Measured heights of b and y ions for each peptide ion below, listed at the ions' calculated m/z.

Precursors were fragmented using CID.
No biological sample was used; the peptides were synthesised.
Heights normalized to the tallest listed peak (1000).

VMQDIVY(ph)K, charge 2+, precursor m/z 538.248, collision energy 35
    489.2109 (1000) y3
    717.3219 (580) y5
    423.1939 (460) y6²⁺
    845.3804 (440) y6
    390.1425 (340) y2
    231.1162 (250) b2
    602.2949 (170) y4
    359.1747 (160) b3
    587.2858 (160) b5
    474.2017 (110) b4
    976.4210 (80) y7
    686.3542 (70) b6
    929.3839 (30) b7

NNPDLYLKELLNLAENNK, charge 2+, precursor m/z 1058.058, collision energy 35
    802.4053 (1000) y7
    1001.0362 (800) y17²⁺
    915.4894 (710) y8
    1157.6161 (640) y10
    1313.7100 (580) b11
    575.2784 (530) y5
    688.3624 (430) y6
    1398.7952 (420) y12
    1028.5735 (380) y9
    1200.6259 (370) b10
    504.2412 (350) y4
    958.4993 (340) b8
    1611.8740 (330) b14
    1540.8369 (260) b13
    1087.5419 (180) b9
    1427.7529 (180) b12
    1740.9166 (180) b15
    375.1987 (150) y3
    699.9012 (150) y12²⁺
    944.0148 (120) y16²⁺
    895.4883 (90) y15²⁺
    717.3203 (80) b6
    927.9835 (80) b16²⁺
    830.4043 (70) b7
    985.0049 (70) b17²⁺
    1854.9596 (60) b16
    870.9620 (40) b15²⁺
    326.1459 (30) b3
    643.3591 (30) y11²⁺
    781.4329 (30) y13²⁺
    806.4407 (30) b14²⁺
    837.9749 (30) y14²⁺
    1285.7111 (30) y11
    441.1729 (20) b4
    657.3586 (20) b11²⁺
    714.3801 (20) b12²⁺
    770.9221 (20) b13²⁺
    1674.9425 (20) y14
    1789.9695 (20) y15
    514.7904 (10) y9²⁺
    544.2745 (10) b9²⁺
    600.8166 (10) b10²⁺

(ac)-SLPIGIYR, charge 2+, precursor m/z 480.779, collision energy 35
    359.7159 (1000) y6²⁺
    338.1823 (310) y2
    623.3763 (290) b6
    718.4246 (290) y6
    453.2708 (250) b4
    416.2580 (140) y7²⁺
    508.2878 (100) y4
    451.2664 (70) y3
    510.2922 (50) b5
    243.1339 (40) b2
    175.1190 (30) y1
    340.1867 (30) b3
    621.3719 (30) y5
    786.4396 (20) b7
    254.6475 (10) y4²⁺
    831.5087 (10) y7

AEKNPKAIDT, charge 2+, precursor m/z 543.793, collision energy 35
    484.2640 (1000) b9²⁺
    443.7533 (700) y8²⁺
    644.3614 (480) y6
    443.2249 (470) b4
    852.4938 (260) b8
    758.4043 (250) y7
    508.2746 (110) y9²⁺
    967.5208 (100) b9
    426.7505 (90) b8²⁺
    668.3726 (90) b6
    201.0870 (70) b2
    235.0925 (70) y2
    886.4993 (70) y8
    329.1819 (60) b3
    370.2085 (60) b7²⁺
    739.4097 (60) b7
    419.2137 (40) y4
    334.6899 (20) b6²⁺
    547.3086 (20) y5

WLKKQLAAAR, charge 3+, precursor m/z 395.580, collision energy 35
    499.8271 (1000) y9²⁺
    443.2851 (691) y8²⁺
    317.1932 (544) y3
    501.3144 (471) y5
    388.2303 (427) y4
    505.8109 (382) b9²⁺
    379.2376 (279) y7²⁺
    434.7738 (191) b7²⁺
    159.1002 (118) y3²⁺
    246.1561 (103) y2
    629.3729 (103) y6
    175.1190 (88) y1
    300.1707 (88) b2
    470.2924 (88) b8²⁺
    556.3606 (88) b4
    315.1901 (74) y6²⁺
    342.7132 (74) b5²⁺
    757.4679 (74) y7
    278.6839 (44) b4²⁺
    428.2656 (44) b3
    194.6188 (29) y4²⁺
    251.1608 (29) y5²⁺

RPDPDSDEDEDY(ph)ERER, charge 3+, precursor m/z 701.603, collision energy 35
    867.8100 (1000) y13²⁺
    761.7701 (390) y11²⁺
    369.1881 (330) b3
    819.2836 (280) y12²⁺
    925.3234 (180) y14²⁺
    832.3349 (170) y5
    660.7406 (150) y9²⁺
    416.6711 (140) y5²⁺
    538.7059 (140) y7²⁺
    783.3268 (140) b7
    581.2678 (130) b5
    1027.3964 (130) b9
    964.8445 (100) b15²⁺
    973.8498 (100) y15²⁺
    596.2194 (90) y8²⁺
    254.1611 (80) b2
    474.1846 (80) y6²⁺
    514.2018 (60) b9²⁺
    668.2998 (50) b6
    912.3694 (50) b8
    947.3619 (50) y6
    1271.4658 (50) b11
    636.2366 (40) b11²⁺
    1076.4044 (40) y7
    295.1562 (30) y4²⁺
    304.1616 (20) y2
    589.3052 (20) y4
    718.2541 (20) y10²⁺
    1156.4388 (20) b10
    1191.4314 (20) y8
    1320.4740 (20) y9
    230.6350 (10) y3²⁺
    392.1670 (10) b7²⁺
    460.2627 (10) y3

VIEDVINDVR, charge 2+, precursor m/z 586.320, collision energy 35
    959.4792 (1000) y8
    616.3413 (840) y5
    556.2977 (510) b5
    503.2572 (500) y4
    830.4366 (340) y7
    669.3818 (280) b6
    213.1598 (250) b2
    274.1874 (250) y2
    898.4517 (190) b8
    457.2293 (140) b4
    715.4097 (140) y6
    389.2143 (130) y3
    480.2433 (130) y8²⁺
    536.7853 (100) y9²⁺
    342.2024 (70) b3
    997.5201 (70) b9
    783.4247 (50) b7
    175.1190 (40) y1
    358.2085 (30) y6²⁺
    1072.5634 (10) y9

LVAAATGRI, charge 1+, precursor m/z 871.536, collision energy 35
    758.4519 (1000) y8
    740.4413 (160) b8
    355.2340 (10) b4
    426.2711 (10) b5
    527.3188 (10) b6
    588.3464 (10) y6

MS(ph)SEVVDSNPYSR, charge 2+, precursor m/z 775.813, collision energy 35
    838.3690 (1000) y7
    937.4374 (740) y8
    522.2671 (560) y4
    723.3420 (420) y6
    583.2778 (230) y10²⁺
    636.3100 (210) y5
    1036.5059 (210) y9
    713.2576 (130) b6
    614.1891 (110) b5
    515.1207 (100) b4
    828.2845 (100) b7
    1029.3595 (90) b9
    262.1510 (30) y2
    299.0461 (30) b2
    425.2143 (30) y3
    710.2930 (30) y12²⁺
    915.3165 (30) b8
    1165.5483 (30) y10
    1252.5804 (30) y11
    518.7565 (20) y9²⁺
    1289.4756 (20) b11
    419.6881 (10) y7²⁺

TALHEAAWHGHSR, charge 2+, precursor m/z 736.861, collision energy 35
    921.4438 (1000) y8
    594.2763 (910) y10²⁺
    593.2903 (820) y5
    1050.4865 (820) y9
    650.8183 (730) y11²⁺
    456.2314 (690) y4
    779.3696 (670) y6
    850.4067 (600) y7
    694.3519 (520) b7
    1017.4901 (440) b9
    880.4312 (430) b8
    552.2776 (350) b5
    623.3148 (330) b6
    423.2350 (200) b4
    1187.5453 (140) y10
    686.3369 (130) y12²⁺
    399.2099 (110) y3
    262.1510 (100) y2
    649.8049 (80) b12²⁺
    1211.5704 (80) b11
    525.7468 (70) y9²⁺
    606.2889 (70) b11²⁺
    1074.5116 (70) b10
    1298.6025 (70) b12
    509.2487 (40) b9²⁺
    312.1610 (30) b6²⁺
    440.7192 (30) b8²⁺
    1300.6294 (30) y11
    286.1761 (10) b3
    390.1884 (10) y6²⁺
    461.2256 (10) y8²⁺
    537.7594 (10) b10²⁺

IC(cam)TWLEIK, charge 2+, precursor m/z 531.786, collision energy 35
    789.4505 (1000) y6
    274.1220 (240) b2
    688.4028 (170) y5
    949.4811 (160) y7
    475.2442 (130) y7²⁺
    260.1969 (90) y2
    502.3235 (70) y4
    803.3756 (70) b6
    389.2395 (50) y3
    375.1697 (40) b3
    916.4597 (40) b7
    674.3331 (30) b5
    561.2490 (20) b4

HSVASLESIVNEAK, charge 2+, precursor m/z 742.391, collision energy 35
    724.3624 (1000) b7
    1259.6842 (1000) y12
    1160.6157 (824) y11
    1089.5786 (588) y10
    760.4199 (471) y7
    889.4625 (471) y8
    1346.7162 (412) y13
    560.3038 (353) y5
    1002.5466 (353) y9
    1023.5469 (353) b10
    225.0982 (294) b2
    395.2037 (235) b4
    461.2354 (235) y4
    1337.6696 (235) b13
    324.1666 (177) b3
    482.2358 (177) b5
    595.3198 (177) b6
    673.3879 (177) y6
    924.4785 (177) b9
    1266.6324 (177) b12
    218.1499 (118) y2
    462.7429 (118) b9²⁺
    811.3945 (118) b8
    1137.5898 (118) b11
    630.3457 (59) y12²⁺
    633.8199 (59) b12²⁺

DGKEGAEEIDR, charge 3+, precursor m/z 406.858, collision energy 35
    532.2725 (1000) y4
    290.1459 (820) y2
    395.1905 (800) y7²⁺
    344.1508 (770) b7²⁺
    175.1190 (690) y1
    558.2518 (430) b6
    523.7593 (280) y9²⁺
    687.2944 (270) b7
    331.1612 (190) y5²⁺
    279.6295 (170) b6²⁺
    816.3370 (160) b8
    266.6399 (150) y4²⁺
    465.2142 (130) b9²⁺
    202.1186 (110) y3²⁺
    661.3151 (110) y5
    403.2299 (100) y3
    173.0557 (70) b2
    430.1932 (60) b4
    522.7277 (60) b10²⁺
    301.1506 (50) b3
    459.7118 (50) y8²⁺
    487.2147 (50) b5
    552.2700 (50) y10²⁺
    145.5766 (30) y2²⁺
    366.6798 (30) y6²⁺